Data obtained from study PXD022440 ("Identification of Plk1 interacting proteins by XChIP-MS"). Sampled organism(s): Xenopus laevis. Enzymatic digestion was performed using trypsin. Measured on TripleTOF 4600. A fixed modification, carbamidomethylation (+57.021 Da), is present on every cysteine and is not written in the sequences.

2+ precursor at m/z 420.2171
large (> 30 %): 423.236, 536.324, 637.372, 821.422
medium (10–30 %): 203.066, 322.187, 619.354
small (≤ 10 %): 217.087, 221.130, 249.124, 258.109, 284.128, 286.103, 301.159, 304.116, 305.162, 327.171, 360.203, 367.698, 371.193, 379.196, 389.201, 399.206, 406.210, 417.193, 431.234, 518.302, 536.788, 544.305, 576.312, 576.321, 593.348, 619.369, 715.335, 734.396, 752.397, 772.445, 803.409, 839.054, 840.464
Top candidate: SDTLTFR (prob. 99%)
PTMs: none
Chemical formula: C36H58N10O13
Calculated mass: 838.4185 Da
Explained intensity: 77%
Order not fixed by the main ion series: F6-R7
Peak labels:
203.066,b2
221.130,internal-TF-CO
249.124,internal-TF
286.103,b3-H2O
304.116,b3
305.162,y2-NH3
322.187,y2
367.698,y6-H2O++
389.201,a4
406.210,y3-NH3
417.193,b4
423.236,y3
518.302,y4-H2O
536.324,y4
619.354,y5-H2O
637.372,y5
734.396,y6-H2O
752.397,y6